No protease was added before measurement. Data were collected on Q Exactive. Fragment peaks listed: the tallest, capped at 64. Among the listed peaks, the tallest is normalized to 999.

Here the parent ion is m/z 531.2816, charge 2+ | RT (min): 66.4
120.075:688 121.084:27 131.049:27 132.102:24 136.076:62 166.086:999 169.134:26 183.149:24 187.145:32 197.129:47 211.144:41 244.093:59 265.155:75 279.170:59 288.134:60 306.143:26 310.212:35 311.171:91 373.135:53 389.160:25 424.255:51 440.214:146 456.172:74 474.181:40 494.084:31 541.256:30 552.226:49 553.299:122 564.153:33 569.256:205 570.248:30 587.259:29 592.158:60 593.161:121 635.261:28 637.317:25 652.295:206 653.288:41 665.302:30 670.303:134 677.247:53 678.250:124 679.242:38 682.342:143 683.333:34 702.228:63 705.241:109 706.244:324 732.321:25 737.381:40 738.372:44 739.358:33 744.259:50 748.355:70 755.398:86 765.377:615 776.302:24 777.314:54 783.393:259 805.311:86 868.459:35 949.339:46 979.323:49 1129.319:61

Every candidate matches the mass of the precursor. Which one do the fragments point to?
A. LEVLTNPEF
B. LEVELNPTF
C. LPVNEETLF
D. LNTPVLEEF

Result: C, LPVNEETLF. Compare the matched b and y ions: 1 for A, 1 for B, 8 for C and 1 for D.

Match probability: 99%
Ions assigned: 166.086 -> y1 | 279.170 -> y2 | 211.144 -> b2 | 310.212 -> b3 | 424.255 -> b4 | 553.299 -> b5 | 682.342 -> b6 | 783.393 -> b7 | 765.377 -> b7-H2O | 183.149 -> a2 | 755.398 -> a7 | 311.171 -> int(PVN) | 373.135 -> int(NEE) | 440.214 -> int(PVNE) | 474.181 -> int(NEET) | 569.256 -> int(PVNEE) | 670.303 -> int(PVNEET)